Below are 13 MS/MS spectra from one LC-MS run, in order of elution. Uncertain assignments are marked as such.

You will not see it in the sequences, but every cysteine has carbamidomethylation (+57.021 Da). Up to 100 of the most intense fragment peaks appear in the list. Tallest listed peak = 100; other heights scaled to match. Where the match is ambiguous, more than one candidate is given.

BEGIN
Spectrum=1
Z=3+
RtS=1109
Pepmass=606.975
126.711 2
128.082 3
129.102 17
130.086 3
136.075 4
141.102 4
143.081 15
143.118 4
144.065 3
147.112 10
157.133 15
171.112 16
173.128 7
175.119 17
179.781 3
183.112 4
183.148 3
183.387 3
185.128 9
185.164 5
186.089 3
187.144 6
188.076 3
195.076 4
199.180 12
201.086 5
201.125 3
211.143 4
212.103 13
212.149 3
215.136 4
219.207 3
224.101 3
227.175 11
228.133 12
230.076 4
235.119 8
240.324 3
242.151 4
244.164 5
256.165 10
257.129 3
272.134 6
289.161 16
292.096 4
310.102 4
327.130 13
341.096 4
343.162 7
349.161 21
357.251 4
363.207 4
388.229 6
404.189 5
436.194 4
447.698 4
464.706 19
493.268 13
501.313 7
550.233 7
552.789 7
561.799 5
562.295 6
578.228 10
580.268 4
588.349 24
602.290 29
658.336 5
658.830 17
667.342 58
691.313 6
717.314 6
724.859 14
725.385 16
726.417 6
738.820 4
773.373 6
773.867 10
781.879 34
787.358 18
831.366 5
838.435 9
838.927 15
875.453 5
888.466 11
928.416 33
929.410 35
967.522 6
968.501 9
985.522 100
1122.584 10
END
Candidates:
#1 AAINDPNHPYHSLVNR selected as M+1: 99%
Theoretical neutral mass: 1816.8969 Da
Share of listed intensity explained: 56%
Neutral mass: 1817.903 Da (M+1 peak)
Labelled peaks:
| m/z | ion |
|---|---|
| 985.522 | y8 |
| 667.342 | y11++ |
| 781.879 | y13++ |
| 588.349 | y5 |
| 349.161 | internal PNH |
| 658.830 | y11-NH3++ |
| 175.119 | y1 |
| 289.161 | y2 |
| 143.081 | b2 |
| 157.133 | internal AI-CO |
| 724.859 | y12++ |
| 327.130 | internal NDP |
| 493.268 | y8++ |
| 212.103 | internal PN |
| 228.133 | internal IN |
| 888.466 | y7 |
| 256.165 | b3 |
| 1122.584 | y9 |
| 968.501 | y8-NH3 |
| 838.435 | y14++ |
| 185.128 | internal AI |
| 235.119 | internal HP |
| 173.128 | internal SL-CO |
| 501.313 | y4 |
| 552.789 | y9-H2O++ |
| 343.162 | internal IND |
| 773.373 | y13-NH3++ |
| 967.522 | y8-H2O |
| 388.229 | y3 |
| 272.134 | y2-NH3 |
| 561.799 | y9++ |
| 658.336 | y11-H2O++ |
| 136.075 | immonium Y |
| 183.112 | internal SL-H2O |
| 230.076 | internal ND |
| 363.207 | y6++ |
| 201.125 | internal SL |

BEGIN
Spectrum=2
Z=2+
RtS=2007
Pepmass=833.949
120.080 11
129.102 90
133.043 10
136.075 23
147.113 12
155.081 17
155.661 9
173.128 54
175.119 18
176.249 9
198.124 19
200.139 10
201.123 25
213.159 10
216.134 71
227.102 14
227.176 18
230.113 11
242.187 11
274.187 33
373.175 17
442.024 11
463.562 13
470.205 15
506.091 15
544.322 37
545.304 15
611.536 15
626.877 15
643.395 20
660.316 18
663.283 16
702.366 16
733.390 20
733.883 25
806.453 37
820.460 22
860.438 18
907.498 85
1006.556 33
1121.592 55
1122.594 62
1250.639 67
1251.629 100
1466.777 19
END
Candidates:
#1 SISKEDVTYVANLAR selected as M+1: 99%
Theoretical neutral mass: 1664.8733 Da
Share of listed intensity explained: 55%
Neutral mass: 1665.883 Da (M+1 peak)
Labelled peaks:
| m/z | ion |
|---|---|
| 907.498 | y8 |
| 216.134 | internal SK |
| 1250.639 | y11 |
| 1122.594 | y10 iso1 |
| 1121.592 | y10 |
| 173.128 | a2 |
| 544.322 | y5 |
| 806.453 | y7 |
| 1006.556 | y9 |
| 201.123 | b2 |
| 136.075 | immonium Y |
| 733.390 | y13++ |
| 643.395 | y6 |
| 198.124 | internal SK-H2O |
| 175.119 | y1 |
| 860.438 | b8 |
| 660.316 | b6 |
| 702.366 | b13-NH3++ |

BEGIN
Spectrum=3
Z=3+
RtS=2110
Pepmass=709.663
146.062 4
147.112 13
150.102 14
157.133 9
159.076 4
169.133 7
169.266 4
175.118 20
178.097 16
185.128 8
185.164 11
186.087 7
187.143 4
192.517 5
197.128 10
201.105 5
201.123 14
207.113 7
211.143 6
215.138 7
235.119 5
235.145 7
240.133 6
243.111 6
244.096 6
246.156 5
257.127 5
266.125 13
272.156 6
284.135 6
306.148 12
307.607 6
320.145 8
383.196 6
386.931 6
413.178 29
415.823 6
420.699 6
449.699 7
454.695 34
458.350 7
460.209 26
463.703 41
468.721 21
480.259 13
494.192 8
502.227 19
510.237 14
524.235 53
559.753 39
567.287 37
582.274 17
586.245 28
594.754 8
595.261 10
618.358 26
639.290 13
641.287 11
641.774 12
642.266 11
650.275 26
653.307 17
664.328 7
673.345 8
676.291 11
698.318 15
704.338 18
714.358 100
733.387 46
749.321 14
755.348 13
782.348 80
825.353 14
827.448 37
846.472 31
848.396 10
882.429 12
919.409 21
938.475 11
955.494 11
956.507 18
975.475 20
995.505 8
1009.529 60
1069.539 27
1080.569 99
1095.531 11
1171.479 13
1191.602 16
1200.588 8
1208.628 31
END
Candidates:
#1 TREDHADTMNQLFSAYAR selected as M+1: 99%
Theoretical neutral mass: 2124.9647 Da
Share of listed intensity explained: 32%
Neutral mass: 2125.967 Da (M+1 peak)
Labelled peaks:
| m/z | ion |
|---|---|
| 714.358 | y6 |
| 463.703 | b8++ |
| 827.448 | y7 |
| 567.287 | y5 |
| 454.695 | b8-H2O++ |
| 413.178 | b7++ |
| 586.245 | b10++ |
| 1069.539 | y9 |
| 650.275 | b11++ |
| 175.118 | y1 |
| 502.227 | b4 |
| 825.353 | b7 |
| 639.290 | b5 |
| 480.259 | y4 |
| 1171.479 | b10 |
| 306.148 | internal FSA |
| 938.475 | y8-NH3 |
| 955.494 | y8 |
| 1200.588 | y10 |
| 320.145 | b5++ |
| 246.156 | y2 |

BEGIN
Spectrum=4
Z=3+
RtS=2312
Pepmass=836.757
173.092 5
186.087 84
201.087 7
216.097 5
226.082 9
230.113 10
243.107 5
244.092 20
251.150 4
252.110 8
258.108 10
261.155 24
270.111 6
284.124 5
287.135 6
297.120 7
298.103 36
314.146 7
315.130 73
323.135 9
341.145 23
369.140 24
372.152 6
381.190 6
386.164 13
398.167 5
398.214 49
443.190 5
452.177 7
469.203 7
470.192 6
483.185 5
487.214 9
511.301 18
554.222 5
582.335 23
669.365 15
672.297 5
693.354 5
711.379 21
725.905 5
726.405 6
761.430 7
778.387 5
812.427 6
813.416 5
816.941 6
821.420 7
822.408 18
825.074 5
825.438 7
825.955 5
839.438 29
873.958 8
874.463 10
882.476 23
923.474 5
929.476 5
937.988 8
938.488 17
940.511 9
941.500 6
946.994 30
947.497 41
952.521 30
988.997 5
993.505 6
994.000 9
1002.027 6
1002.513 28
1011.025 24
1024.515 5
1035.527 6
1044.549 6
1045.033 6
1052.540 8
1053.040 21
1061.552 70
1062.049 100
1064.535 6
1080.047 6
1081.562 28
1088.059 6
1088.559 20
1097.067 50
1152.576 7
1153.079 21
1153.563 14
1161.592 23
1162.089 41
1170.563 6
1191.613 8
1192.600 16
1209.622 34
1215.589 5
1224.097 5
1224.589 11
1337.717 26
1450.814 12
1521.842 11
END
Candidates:
#1 ANEATQENQALKQEIQEALHNK selected as M+1: 99%
Theoretical neutral mass: 2506.2412 Da
Share of listed intensity explained: 86%
Neutral mass: 2507.249 Da (M+1 peak)
Labelled peaks:
| m/z | ion |
|---|---|
| 1062.049 | y18++ iso1 |
| 186.087 | b2 |
| 315.130 | b3 |
| 1061.552 | y18++ |
| 1097.067 | y19++ |
| 398.214 | y3 |
| 1162.089 | y20++ iso1 |
| 947.497 | y16++ iso1 |
| 298.103 | b3-NH3 |
| 1209.622 | y10 |
| 946.994 | y16++ |
| 952.521 | y8 |
| 839.438 | y7 |
| 1002.513 | y17-NH3++ |
| 1081.562 | y9 |
| 1337.717 | y11 |
| 261.155 | y2 |
| 1011.025 | y17++ |
| 369.140 | b4-NH3 |
| 882.476 | y15++ |
| 1161.592 | y20++ |
| 582.335 | y5 |
| 1153.079 | y20-NH3++ |
| 1053.040 | y18-NH3++ |
| 711.379 | y6 |
| 244.092 | internal NE |
| 1088.559 | y19-NH3++ |
| 822.408 | y7-NH3 |
| 511.301 | y4 |
| 938.488 | y16-NH3++ |
| 1192.600 | y10-NH3 |
| 669.365 | y11++ |
| 386.164 | b4 |
| 1450.814 | y12 |
| 1521.842 | y13 |
| 258.108 | internal QE |
| 874.463 | y15-NH3++ iso1 |
| 230.113 | internal TQ |
| 226.082 | internal NE-H2O |
| 487.214 | b5 |
| 937.988 | y16-H2O++ |
| 873.958 | y15-NH3++ |
| 1052.540 | y18-H2O++ |
| 252.110 | internal HN |
| 1191.613 | y10-H2O |
| 469.203 | b5-H2O |
| 201.087 | internal EA |
| 297.120 | b3-H2O |
| 761.430 | y13++ |
| 1152.576 | y20-H2O++ |
| 314.146 | internal NQA |
| 821.420 | y7-H2O |
| 372.152 | internal QEN |
| 726.405 | y12++ iso1 |
| 1064.535 | y9-NH3 |
| 287.135 | a3 |
| 816.941 | y14-NH3++ |
| 470.192 | b5-NH3 |
| 1088.059 | y19-H2O++ |
| 1002.027 | y17-H2O++ |
| 381.190 | y3-NH3 |
| 216.097 | internal NE-CO |
| 173.092 | internal AT |
| 243.107 | internal NQ |
| 443.190 | internal ENQA |
| 725.905 | y12++ |
| 251.150 | internal LH |

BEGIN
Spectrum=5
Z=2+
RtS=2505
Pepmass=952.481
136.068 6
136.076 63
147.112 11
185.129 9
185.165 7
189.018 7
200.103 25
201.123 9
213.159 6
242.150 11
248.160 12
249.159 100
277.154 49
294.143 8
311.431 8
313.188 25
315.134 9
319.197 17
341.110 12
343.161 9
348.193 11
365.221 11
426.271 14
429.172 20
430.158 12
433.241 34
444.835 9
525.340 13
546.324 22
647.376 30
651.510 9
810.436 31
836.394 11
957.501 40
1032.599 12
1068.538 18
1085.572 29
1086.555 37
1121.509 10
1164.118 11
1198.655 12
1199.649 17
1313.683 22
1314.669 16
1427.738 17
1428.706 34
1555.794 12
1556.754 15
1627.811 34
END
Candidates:
#1 YIAQN[Deamidated]DIQFYTINATK: 80%
#2 YIAQ[Deamidated]NDIQFYTINATK: 10%
#3 YIAQNDIQFYTINATK selected as M+1: 5%
Neutral mass: 1902.947 Da
Labelled peaks, assuming the first:
| m/z | ion |
|---|---|
| 249.159 | a2 |
| 136.076 | immonium Y |
| 277.154 | b2 |
| 957.501 | y8 |
| 433.241 | y4 |
| 1627.811 | y14 |
| 1428.706 | y12 |
| 810.436 | y7 |
| 647.376 | y6 |
| 1085.572 | y9 |
| 313.188 | internal IAQ |
| 200.103 | internal AQ |
| 1313.683 | y11 |
| 546.324 | y5 |
| 1068.538 | y9-NH3 |
| 319.197 | y3 |
| 1199.649 | y10 iso1 |
| 1556.754 | y13 |
| 248.160 | y2 |
| 1198.655 | y10 |
| 430.158 | internal AQN[Deamidated]D |
| 348.193 | b3 |
| 242.150 | internal IQ |
| 147.112 | y1 |
| 185.129 | internal IA |

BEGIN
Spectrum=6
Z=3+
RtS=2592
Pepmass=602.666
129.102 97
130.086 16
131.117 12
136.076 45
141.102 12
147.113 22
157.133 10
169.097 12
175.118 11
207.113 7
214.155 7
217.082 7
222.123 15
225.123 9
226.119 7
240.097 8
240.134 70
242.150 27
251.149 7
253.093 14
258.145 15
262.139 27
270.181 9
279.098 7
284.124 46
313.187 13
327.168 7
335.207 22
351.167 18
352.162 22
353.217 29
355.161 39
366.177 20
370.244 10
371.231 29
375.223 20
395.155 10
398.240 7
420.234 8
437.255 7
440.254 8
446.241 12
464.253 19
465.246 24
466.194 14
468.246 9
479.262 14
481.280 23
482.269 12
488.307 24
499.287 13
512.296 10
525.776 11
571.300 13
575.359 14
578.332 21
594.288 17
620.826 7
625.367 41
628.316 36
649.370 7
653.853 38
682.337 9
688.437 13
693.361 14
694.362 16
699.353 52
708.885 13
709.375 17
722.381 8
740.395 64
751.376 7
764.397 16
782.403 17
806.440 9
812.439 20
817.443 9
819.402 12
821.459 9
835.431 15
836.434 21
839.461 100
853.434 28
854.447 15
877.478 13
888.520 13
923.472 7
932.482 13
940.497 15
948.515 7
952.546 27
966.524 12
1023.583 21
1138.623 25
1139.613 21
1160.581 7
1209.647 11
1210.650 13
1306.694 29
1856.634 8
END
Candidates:
#1 EKLQPADAIVDHLLDK selected as M+1: 99%
Theoretical neutral mass: 1803.9731 Da
Share of listed intensity explained: 64%
Neutral mass: 1804.976 Da (M+1 peak)
Labelled peaks:
| m/z | ion |
|---|---|
| 839.461 | y7 |
| 129.102 | y1-H2O |
| 240.134 | b2-H2O |
| 740.395 | y6 |
| 284.124 | internal PAD |
| 625.367 | y5 |
| 355.161 | internal PADA |
| 653.853 | y12++ |
| 1306.694 | y12 |
| 371.231 | b3 |
| 353.217 | b3-H2O |
| 853.434 | b8 |
| 952.546 | y8 |
| 262.139 | y2 |
| 242.150 | internal LQ |
| 465.246 | internal IVDH |
| 488.307 | y4 |
| 481.280 | b4-H2O |
| 352.162 | internal VDH |
| 147.113 | y1 |
| 578.332 | b5-H2O |
| 836.434 | b8-H2O iso1 |
| 1023.583 | y9 |
| 375.223 | y3 |
| 366.177 | internal DHL |
| 709.375 | y13-NH3++ |
| 782.403 | b7 |
| 130.086 | y1-NH3 |
| 764.397 | b7-H2O |
| 258.145 | b2 |
| 835.431 | b8-H2O |
| 479.262 | internal DHLL |
| 253.093 | internal DH |
| 499.287 | b4 |
| 313.187 | y5++ |
| 1210.650 | y11 iso1 |
| 169.097 | internal PA |
| 966.524 | b9 |
| 141.102 | internal PA-CO |
| 1209.647 | y11 |
| 370.244 | internal KLQ |
| 512.296 | y9++ |
| 821.459 | y7-H2O |
| 468.246 | internal PADAI |
| 722.381 | y6-H2O |
| 420.234 | y7++ |
| 251.149 | internal HL |
| 948.515 | b9-H2O |
| 226.119 | internal QP |
| 649.370 | b6-H2O |
| 214.155 | internal LQ-CO |

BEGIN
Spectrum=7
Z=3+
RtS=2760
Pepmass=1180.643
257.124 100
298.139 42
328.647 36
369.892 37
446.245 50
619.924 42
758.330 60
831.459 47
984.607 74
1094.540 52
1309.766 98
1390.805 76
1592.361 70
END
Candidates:
#1 GAQVTDADYPLGDKRPELIVSATGVPLKDVTLAK selected as M+2: 60%
Neutral mass: 3538.907 Da (M+2 peak)
Labelled peaks:
| m/z | ion |
|---|---|
| 257.124 | b3 |
| 1390.805 | y26++ |
| 984.607 | y9 |
| 758.330 | b8 |

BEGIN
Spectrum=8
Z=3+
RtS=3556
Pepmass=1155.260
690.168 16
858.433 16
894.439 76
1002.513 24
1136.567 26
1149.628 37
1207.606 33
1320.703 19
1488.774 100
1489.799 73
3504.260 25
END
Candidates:
#1 DIDKIAAAHLTPVDGESVAAPAIAELPLTFECK selected as M+1: 60%
Neutral mass: 3462.758 Da (M+1 peak)
Labelled peaks:
| m/z | ion |
|---|---|
| 1488.774 | y13 |
| 894.439 | y7 |
| 1149.628 | b11 |
| 1207.606 | y10 |
| 1136.567 | y9 |
| 858.433 | b17-H2O++ |

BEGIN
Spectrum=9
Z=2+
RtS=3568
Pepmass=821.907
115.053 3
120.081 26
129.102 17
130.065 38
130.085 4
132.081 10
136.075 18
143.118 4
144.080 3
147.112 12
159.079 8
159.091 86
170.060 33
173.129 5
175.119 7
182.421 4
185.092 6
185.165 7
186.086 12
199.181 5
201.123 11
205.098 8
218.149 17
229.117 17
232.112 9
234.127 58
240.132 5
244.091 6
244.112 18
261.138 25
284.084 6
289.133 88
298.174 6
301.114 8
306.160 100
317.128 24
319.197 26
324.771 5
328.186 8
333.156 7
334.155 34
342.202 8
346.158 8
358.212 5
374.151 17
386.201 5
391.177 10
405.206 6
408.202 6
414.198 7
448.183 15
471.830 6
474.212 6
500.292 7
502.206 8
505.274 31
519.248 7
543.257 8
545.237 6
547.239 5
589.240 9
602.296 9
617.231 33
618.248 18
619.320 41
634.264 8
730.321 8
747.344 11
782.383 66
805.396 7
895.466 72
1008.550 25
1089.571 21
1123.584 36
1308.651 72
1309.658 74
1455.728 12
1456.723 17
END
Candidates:
#1 WFGQDIIYNWTAK selected as M+1: 99%
Theoretical neutral mass: 1640.7987 Da
Share of listed intensity explained: 65%
Neutral mass: 1641.799 Da (M+1 peak)
Labelled peaks:
| m/z | ion |
|---|---|
| 306.160 | a2 |
| 159.091 | immonium W |
| 1309.658 | y11 iso1 |
| 1308.651 | y11 |
| 895.466 | y7 |
| 782.383 | y6 |
| 619.320 | y5 |
| 1123.584 | y9 |
| 334.155 | b2 |
| 617.231 | b5-NH3 |
| 505.274 | y4 |
| 319.197 | y3 |
| 120.081 | immonium F |
| 1008.550 | y8 |
| 136.075 | immonium Y |
| 129.102 | y1-H2O |
| 218.149 | y2 |
| 1456.723 | y12 iso1 |
| 229.117 | internal DI |
| 448.183 | internal FGQD |
| 1455.728 | y12 |
| 186.086 | internal GQ |
| 147.112 | y1 |
| 747.344 | b6 |
| 201.123 | y2-NH3 |
| 391.177 | b3 |
| 602.296 | y5-NH3 |
| 205.098 | internal FG |
| 730.321 | b6-NH3 |
| 634.264 | b5 |
| 342.202 | internal DII |
| 301.114 | internal GQD |
| 502.206 | b4-NH3 |
| 414.198 | internal GQDI |
| 333.156 | internal FGQ |
| 244.091 | internal QD |
| 130.085 | y1-NH3 |

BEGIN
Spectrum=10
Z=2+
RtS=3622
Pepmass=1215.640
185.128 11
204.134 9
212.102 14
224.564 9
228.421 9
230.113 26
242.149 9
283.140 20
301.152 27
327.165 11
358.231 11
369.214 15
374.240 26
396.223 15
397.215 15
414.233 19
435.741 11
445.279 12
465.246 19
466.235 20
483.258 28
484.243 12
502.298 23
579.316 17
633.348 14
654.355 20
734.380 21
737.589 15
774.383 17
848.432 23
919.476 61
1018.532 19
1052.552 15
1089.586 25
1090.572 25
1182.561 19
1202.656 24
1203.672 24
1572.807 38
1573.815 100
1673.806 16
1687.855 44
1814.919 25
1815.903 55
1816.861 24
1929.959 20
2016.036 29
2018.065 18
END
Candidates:
#1 QTAISIGANPSWLAVANTMGAGIGK selected as M+2: 65%
#2 QTAISIGAN[Deamidated]PSWLAVANTMGAGIGK selected as M+1: 35%
Neutral mass: 2429.265 Da (M+2 peak)
Labelled peaks, assuming the first:
| m/z | ion |
|---|---|
| 1573.815 | y16 iso1 |
| 919.476 | y10 |
| 1572.807 | y16 |
| 483.258 | b5-H2O |
| 301.152 | b3 |
| 230.113 | b2 |
| 374.240 | y4 |
| 1814.919 | y19 |
| 1089.586 | y12 |
| 1202.656 | y13 |
| 502.298 | y6 |
| 848.432 | y9 |
| 734.380 | y8 |
| 283.140 | b3-H2O |
| 654.355 | b7-NH3 |
| 1018.532 | y11 |
| 414.233 | b4 |
| 397.215 | b4-NH3 |
| 396.223 | b4-H2O |
| 212.102 | b2-H2O |
| 633.348 | y7 |
| 484.243 | b5-NH3 |
| 445.279 | y5 |
| 185.128 | internal AI |
| 242.149 | internal IGA |
| 204.134 | y2 |

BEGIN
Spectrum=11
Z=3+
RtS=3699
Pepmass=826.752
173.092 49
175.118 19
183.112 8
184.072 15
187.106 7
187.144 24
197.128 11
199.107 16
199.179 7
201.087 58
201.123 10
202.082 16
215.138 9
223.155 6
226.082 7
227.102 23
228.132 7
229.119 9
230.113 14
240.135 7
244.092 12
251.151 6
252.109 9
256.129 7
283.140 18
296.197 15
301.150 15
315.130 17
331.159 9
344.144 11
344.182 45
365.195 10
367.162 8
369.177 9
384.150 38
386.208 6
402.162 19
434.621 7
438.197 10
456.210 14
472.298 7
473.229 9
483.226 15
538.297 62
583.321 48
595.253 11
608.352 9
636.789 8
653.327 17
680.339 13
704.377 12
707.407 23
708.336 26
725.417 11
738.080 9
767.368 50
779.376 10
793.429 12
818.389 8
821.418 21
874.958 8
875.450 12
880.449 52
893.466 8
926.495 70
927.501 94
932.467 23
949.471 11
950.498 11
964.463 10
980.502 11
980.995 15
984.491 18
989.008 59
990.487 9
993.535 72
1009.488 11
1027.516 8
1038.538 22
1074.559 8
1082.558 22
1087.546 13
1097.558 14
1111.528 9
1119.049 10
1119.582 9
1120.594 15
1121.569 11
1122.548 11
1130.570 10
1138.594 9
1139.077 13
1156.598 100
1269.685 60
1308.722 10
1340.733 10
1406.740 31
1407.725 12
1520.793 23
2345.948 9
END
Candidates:
#1 AENSVLDDLNHLYLINDSYIR selected as M+1: 99%
Theoretical neutral mass: 2476.2234 Da
Share of listed intensity explained: 53%
Neutral mass: 2477.234 Da (M+1 peak)
Labelled peaks:
| m/z | ion |
|---|---|
| 1156.598 | y9 |
| 993.535 | y8 |
| 538.297 | y4 |
| 1269.685 | y10 |
| 989.008 | y16++ |
| 201.087 | b2 |
| 880.449 | y7 |
| 767.368 | y6 |
| 173.092 | a2 |
| 384.150 | b4-H2O |
| 1406.740 | y11 |
| 932.467 | y15++ |
| 1520.793 | y12 |
| 1038.538 | y17++ |
| 402.162 | b4 |
| 175.118 | y1 |
| 283.140 | internal NSV-H2O |
| 315.130 | b3 |
| 653.327 | y5 |
| 202.082 | internal NS |
| 184.072 | internal NS-H2O |
| 980.995 | y16-NH3++ iso1 |
| 483.226 | b5-H2O |
| 301.150 | internal NSV |
| 1139.077 | y19++ |
| 244.092 | internal EN |
| 980.502 | y16-NH3++ |
| 344.144 | internal LDD |
| 365.195 | internal LNH |
| 201.123 | internal LD-CO |
| 1130.570 | y19-NH3++ |
| 1138.594 | y9-H2O |
| 252.109 | internal NH |
| 229.119 | internal LD |
| 874.958 | y14++ |
| 226.082 | internal EN-H2O |
| 187.106 | internal SV |
| 228.132 | internal LN |
| 251.151 | internal HL |
| 223.155 | internal HL-CO |

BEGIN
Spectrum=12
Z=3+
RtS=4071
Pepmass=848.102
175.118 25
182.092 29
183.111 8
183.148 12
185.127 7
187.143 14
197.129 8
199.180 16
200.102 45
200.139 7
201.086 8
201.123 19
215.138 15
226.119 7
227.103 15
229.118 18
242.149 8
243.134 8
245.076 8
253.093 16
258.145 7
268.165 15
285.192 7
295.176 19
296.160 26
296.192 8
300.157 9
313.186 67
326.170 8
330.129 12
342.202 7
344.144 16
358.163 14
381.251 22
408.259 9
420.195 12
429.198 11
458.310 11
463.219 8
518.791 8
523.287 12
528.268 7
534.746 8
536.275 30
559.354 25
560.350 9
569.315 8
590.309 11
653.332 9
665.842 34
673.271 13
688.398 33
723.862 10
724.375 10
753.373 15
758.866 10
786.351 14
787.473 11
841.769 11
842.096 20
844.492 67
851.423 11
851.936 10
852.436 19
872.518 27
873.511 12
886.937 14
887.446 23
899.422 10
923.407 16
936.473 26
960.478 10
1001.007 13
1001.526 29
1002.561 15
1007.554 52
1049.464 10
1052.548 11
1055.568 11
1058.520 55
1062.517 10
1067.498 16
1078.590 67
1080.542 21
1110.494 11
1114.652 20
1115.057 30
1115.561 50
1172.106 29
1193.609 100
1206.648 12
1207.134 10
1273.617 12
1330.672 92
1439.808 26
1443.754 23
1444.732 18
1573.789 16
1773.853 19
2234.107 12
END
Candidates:
#1 QALIDEVAEEIHDAYGVETLAVR selected as M+1: 99%
Theoretical neutral mass: 2540.2758 Da
Share of listed intensity explained: 63%
Neutral mass: 2541.284 Da (M+1 peak)
Labelled peaks:
| m/z | ion |
|---|---|
| 1193.609 | y11 |
| 1330.672 | y12 |
| 313.186 | b3 |
| 1078.590 | y10 |
| 844.492 | y8 |
| 1058.520 | y19++ |
| 1007.554 | y9 |
| 1115.561 | y20++ iso1 |
| 200.102 | b2 |
| 665.842 | y12++ |
| 688.398 | y6 |
| 1115.057 | y20++ |
| 182.092 | b2-H2O |
| 936.473 | y17++ |
| 296.160 | b3-NH3 |
| 175.118 | y1 |
| 559.354 | y5 |
| 887.446 | y16++ iso1 |
| 1443.754 | y13 |
| 842.096 | precursor-NH3+++ |
| 201.123 | internal ID-CO |
| 295.176 | b3-H2O |
| 229.118 | internal ID |
| 344.144 | internal DEV |
| 253.093 | internal HD |
| 215.138 | internal TL |
| 358.163 | internal IDE |
| 886.937 | y16++ |
| 187.143 | internal TL-CO |
| 1001.007 | y18++ |
| 330.129 | internal AEE |
| 523.287 | b5-H2O |
| 841.769 | precursor-H2O+++ |
| 851.423 | y15++ |
| 429.198 | internal EVAE |
| 458.310 | y4 |
| 787.473 | y7 |
| 1207.134 | y22++ |
| 758.866 | b14-H2O++ |
| 300.157 | internal EVA |
| 408.259 | b4-H2O |
| 245.076 | internal DE |
| 201.086 | internal AE |
| 197.129 | internal TL-H2O |
| 243.134 | internal EI |
| 185.127 | internal AL |
| 342.202 | internal LID |
| 285.192 | a3 |

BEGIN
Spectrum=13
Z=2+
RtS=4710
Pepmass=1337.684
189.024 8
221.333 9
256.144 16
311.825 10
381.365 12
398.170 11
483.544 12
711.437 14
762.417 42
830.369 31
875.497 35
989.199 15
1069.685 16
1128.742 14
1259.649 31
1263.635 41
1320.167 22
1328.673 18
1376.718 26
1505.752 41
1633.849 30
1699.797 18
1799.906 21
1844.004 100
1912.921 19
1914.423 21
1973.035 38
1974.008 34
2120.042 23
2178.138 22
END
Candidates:
#1 GVGGPEGFEPLKELCEVLGATLGTSR selected as M+1: 90%
Theoretical neutral mass: 2672.3480 Da
Share of listed intensity explained: 56%
Neutral mass: 2673.353 Da (M+1 peak)
Labelled peaks:
| m/z | ion |
|---|---|
| 1844.004 | y17 |
| 762.417 | y8 |
| 1263.635 | y12 |
| 1505.752 | y14 |
| 1973.035 | y18 |
| 875.497 | y9 |
| 830.369 | b9 |
| 1633.849 | y15 |
| 1376.718 | y13 |
| 1699.797 | b16 |
| 1328.673 | precursor-NH3++ |

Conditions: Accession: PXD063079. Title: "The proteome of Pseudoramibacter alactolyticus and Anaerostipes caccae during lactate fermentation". The study covers Anaerostipes caccae and Pseudoramibacter alactolyticus. Digestion was done with trypsin. How were the spectra acquired? On Q Exactive, using HCD.